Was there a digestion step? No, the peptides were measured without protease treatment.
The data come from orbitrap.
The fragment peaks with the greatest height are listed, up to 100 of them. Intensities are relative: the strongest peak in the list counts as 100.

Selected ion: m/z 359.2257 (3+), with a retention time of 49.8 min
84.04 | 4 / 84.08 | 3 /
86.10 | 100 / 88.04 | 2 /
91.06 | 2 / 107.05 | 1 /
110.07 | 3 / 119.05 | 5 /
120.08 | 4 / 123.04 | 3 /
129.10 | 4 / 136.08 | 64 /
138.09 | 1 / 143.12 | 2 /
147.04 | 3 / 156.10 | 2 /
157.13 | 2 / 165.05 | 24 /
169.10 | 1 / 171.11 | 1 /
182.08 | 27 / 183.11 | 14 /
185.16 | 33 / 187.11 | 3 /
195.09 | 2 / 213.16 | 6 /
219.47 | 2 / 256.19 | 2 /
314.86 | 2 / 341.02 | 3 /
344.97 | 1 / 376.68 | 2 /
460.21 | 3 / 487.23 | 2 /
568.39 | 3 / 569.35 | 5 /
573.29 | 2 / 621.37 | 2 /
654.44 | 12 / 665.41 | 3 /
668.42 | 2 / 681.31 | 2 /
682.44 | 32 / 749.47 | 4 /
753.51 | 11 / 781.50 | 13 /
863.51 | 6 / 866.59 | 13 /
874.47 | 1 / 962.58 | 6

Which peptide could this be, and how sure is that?
LVNKRIGLY (confidence 99%)

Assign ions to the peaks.
mz,ion
84.08,immonium K-NH3
86.10,immonium L/I
136.08,immonium Y
143.12,internal IG-CO
171.11,internal IG
182.08,y1
185.16,a2
213.16,b2
621.37,y5
749.47,y6
753.51,a7
781.50,b7
863.51,y7
962.58,y8

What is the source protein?
Dolichyl-diphosphooligosaccharide--protein glycosyltransferase subunit 1 (RPN1, P04843), residues 485 to 493.

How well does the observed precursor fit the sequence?
Taking 359.2256 as the calculated m/z, the error equals +0.3 ppm.

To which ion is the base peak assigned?
The peak at m/z 86.10 is assigned to immonium L/I, which represents the immonium ion of leucine or isoleucine.

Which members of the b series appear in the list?
b2 and b7.